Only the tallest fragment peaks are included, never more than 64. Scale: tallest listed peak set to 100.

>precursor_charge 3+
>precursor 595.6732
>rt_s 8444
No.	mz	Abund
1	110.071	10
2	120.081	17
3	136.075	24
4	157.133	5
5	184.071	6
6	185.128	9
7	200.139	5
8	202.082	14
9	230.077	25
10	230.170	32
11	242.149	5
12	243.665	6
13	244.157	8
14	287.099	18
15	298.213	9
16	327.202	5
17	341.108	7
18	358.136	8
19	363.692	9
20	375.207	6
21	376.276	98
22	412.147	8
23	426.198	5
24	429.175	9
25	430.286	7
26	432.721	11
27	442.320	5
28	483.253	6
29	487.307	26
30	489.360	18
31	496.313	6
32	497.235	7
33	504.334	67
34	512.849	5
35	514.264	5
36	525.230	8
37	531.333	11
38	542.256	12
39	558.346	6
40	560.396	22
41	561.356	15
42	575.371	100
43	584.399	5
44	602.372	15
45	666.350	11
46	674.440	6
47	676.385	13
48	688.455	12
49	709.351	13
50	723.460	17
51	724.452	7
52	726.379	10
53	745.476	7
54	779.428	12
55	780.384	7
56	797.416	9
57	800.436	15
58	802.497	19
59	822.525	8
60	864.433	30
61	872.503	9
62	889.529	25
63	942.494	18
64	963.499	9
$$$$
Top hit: NDGAAILAAVSNIAQK(+229.16)
Assignment confidence: very strong
Not ruled out: none
Mods: a TMT 6/10/11-plex tag on K16 | Calculated mass: 1783.9995 Da | Intensity explained: 61% | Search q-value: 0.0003 | Source protein: NADH-ubiquinone oxidoreductase 75 kDa subunit, mitochondrial (NDUFS1, A0ABI7ZB33) | Protein's organism: Felis catus | Residues whose order the peaks leave open: N1-D2, L7-A8
Annotated peaks: 575.37 = y3 | 376.28 = y1 | 504.33 = y2 | 230.17 = whole tag | 487.31 = y2-17 | 230.08 = b2 | 889.53 = y6 | 802.50 = y5 | 287.10 = b3 | 202.08 = a2 | 709.35 = b8-17 | 688.46 = y4 | 542.26 = b6 | 726.38 = b8 | 797.42 = b9 | 298.21 = internal AIL | 185.13 = internal AI | 872.50 = y6-17 | 429.18 = b5 | 358.14 = b4 | 244.16 = y2-17^2 | 525.23 = b6-17 | 412.15 = b5-17 | 341.11 = b4-17 | 780.38 = b9-17 | 558.35 = y3-17 | 514.26 = a6 | 242.15 = internal AAV | 157.13 = internal AI-28

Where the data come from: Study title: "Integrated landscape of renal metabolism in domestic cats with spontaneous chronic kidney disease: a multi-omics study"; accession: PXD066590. The sample under study is from Felis catus. The sample: material: kidney medulla. The proteins underwent trypsin digestion. Measured on Orbitrap Fusion Lumos.